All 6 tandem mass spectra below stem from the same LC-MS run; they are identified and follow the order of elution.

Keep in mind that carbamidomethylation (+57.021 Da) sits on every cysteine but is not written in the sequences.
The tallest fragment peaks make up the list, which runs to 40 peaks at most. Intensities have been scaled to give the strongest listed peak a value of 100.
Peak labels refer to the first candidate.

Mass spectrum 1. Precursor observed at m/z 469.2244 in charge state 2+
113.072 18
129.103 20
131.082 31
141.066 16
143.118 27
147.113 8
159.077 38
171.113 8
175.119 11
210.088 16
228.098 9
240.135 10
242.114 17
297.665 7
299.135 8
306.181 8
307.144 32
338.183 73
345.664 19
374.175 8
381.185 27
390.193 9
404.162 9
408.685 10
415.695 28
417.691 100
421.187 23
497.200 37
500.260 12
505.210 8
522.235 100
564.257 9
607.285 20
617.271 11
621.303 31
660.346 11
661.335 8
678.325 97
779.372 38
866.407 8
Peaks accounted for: 147.113 y1, 307.144 y2, 421.187 y3, 522.235 y4, 621.303 y5, 678.325 y6, 779.372 y7, 390.193 y7 2+, 866.407 y8, 159.077 b2, 129.103 y1-H2O, 404.162 y3-NH3, 505.210 y4-NH3, 381.185 y7-H2O 2+, 141.066 b2-H2O, 242.114 b3-H2O, 299.135 b4-H2O, 131.082 a2
Best hit: ASTGVTNCK 99%

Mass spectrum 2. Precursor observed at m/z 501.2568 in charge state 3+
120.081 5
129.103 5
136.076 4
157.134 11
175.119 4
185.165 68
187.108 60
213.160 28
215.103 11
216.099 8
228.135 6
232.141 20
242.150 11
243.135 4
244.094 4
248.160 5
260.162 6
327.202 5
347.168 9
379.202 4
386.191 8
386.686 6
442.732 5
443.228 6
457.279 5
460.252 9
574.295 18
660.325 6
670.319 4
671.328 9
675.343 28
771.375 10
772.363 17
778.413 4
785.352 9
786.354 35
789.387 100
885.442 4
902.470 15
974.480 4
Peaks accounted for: 175.119 y1, 232.141 y2, 660.325 y5, 974.480 y8, 157.134 a2, 136.076 imm. Y
Best hit: ALNSAATNVYQHGR 90%

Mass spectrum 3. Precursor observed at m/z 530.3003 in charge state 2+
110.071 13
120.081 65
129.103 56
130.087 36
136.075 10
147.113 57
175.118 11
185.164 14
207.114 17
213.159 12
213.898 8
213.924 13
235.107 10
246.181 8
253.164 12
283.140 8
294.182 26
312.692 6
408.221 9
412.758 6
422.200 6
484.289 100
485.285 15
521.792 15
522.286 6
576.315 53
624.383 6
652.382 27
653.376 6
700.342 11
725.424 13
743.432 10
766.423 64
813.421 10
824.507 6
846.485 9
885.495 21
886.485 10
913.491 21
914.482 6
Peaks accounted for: 147.113 y1, 294.182 y2, 408.221 y3, 576.315 y5, 484.289 b4, 652.382 b6, 766.423 b7, 913.491 b8, 129.103 y1-H2O, 130.087 y1-NH3, 253.164 b2-NH3, 624.383 a6, 885.495 a8, 521.792 precursor-NH3 2+, 283.140 internal-PAN, 120.081 imm. F
Best hit: LRVDPANFK 99%

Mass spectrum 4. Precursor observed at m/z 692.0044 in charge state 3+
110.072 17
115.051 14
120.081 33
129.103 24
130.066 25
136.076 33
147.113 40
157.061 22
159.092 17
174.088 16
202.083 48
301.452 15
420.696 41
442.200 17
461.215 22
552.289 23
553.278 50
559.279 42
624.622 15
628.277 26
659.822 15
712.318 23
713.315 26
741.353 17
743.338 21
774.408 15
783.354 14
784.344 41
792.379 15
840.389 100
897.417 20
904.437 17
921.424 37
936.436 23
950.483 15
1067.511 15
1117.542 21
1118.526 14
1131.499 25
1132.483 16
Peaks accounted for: 147.113 y1, 743.338 y6, 840.389 y7, 420.696 y7 2+, 792.379 b7, 921.424 b8, 461.215 b8 2+, 129.103 y1-H2O, 553.278 y4-H2O, 1117.542 b10-H2O, 559.279 b10-H2O 2+, 110.072 imm. H, 120.081 imm. F, 136.076 imm. Y
Best hit: FDGVHHVEITVPGDYFNK 90%

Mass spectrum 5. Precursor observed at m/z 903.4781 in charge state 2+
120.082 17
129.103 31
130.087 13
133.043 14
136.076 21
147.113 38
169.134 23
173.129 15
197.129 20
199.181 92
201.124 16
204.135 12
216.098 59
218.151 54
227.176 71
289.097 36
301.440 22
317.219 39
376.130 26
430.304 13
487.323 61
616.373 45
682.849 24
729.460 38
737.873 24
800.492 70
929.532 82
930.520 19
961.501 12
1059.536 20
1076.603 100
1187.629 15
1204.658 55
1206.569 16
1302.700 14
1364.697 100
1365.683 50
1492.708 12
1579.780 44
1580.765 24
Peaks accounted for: 147.113 y1, 218.151 y2, 317.219 y3, 430.304 y4, 487.323 y5, 616.373 y6, 729.460 y7, 800.492 y8, 929.532 y9, 1076.603 y10, 1204.658 y11, 1364.697 y12, 682.849 y12 2+, 1579.780 y14, 227.176 b2, 129.103 y1-H2O, 130.087 y1-NH3, 201.124 y2-NH3, 1187.629 y11-NH3, 737.873 y13-H2O 2+, 199.181 a2, 216.098 internal-SQ, 289.097 internal-QC, 376.130 internal-SQC, 120.082 imm. F, 133.043 imm. C(cam)
Best hit: LLSQCQFEALEGLVAK 99%

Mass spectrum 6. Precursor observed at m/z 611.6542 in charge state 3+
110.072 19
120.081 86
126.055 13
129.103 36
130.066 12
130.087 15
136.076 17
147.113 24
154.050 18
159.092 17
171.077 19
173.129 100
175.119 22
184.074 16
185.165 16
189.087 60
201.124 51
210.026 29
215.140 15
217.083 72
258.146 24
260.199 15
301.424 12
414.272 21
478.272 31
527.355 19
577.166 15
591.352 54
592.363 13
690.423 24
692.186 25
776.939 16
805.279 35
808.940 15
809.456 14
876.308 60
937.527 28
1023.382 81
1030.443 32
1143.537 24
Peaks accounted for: 147.113 y1, 260.199 y2, 478.272 y4, 591.352 y5, 690.423 y6, 808.940 y14 2+, 217.083 b2, 1030.443 b9, 1143.537 b10, 129.103 y1-H2O, 130.087 y1-NH3, 414.272 y4-CH4SO, 527.355 y5-CH4SO, 776.939 y14-CH4SO 2+, 189.087 a2, 110.072 imm. H, 120.081 imm. F
Best hit: SELTGHFEELVLAM[+15.9949]LK 90%

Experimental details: The origin of the sample is Danio rerio. Sample conditions: material: gastrointestinal tract. Proteins were subjected to digestion with trypsin. Fragmentation was carried out by HCD, with Q Exactive HF as the instrument.